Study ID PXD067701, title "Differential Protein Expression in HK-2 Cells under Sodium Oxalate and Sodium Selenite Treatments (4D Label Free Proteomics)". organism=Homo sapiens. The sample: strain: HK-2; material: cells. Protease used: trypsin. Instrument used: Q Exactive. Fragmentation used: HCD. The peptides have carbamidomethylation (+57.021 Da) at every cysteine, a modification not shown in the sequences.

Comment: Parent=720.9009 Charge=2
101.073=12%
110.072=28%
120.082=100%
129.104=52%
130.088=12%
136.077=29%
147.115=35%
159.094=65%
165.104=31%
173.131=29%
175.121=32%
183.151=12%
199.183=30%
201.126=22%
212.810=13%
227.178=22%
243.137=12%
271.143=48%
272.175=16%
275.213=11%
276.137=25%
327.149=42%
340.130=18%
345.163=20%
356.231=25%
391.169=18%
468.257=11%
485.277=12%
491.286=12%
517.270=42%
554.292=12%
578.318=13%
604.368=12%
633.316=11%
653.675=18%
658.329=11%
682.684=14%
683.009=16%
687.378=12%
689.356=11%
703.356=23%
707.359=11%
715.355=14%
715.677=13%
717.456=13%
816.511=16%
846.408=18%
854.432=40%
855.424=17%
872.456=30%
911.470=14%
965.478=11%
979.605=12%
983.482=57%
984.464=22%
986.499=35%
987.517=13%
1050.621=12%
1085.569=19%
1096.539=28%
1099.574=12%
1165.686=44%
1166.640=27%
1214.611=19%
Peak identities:
F immonium: 120.082
y1-H2O: 129.104
y1: 147.115
Y immonium: 136.077
b2: 276.137
b3: 391.169
y7: 816.511
y6: 717.456
y5: 604.368
y4: 491.286
y8: 979.605
y9: 1050.621
Q immonium: 101.073
y1-NH3: 130.088
y2: 275.213
Sequence: FQDAYVLLSEKK - very likely
Elemental formula: C67H105N15O20; Calculated mass: 1439.7660 Da; Mass error: +14.7 ppm; Bond coverage: 9 of 11; Protein: 60 kDa heat shock protein, mitochondrial (HSPD1, P10809); Neutral mass: 1439.787 Da; Order not fixed by the main ion series: F1-Q2, S9-E10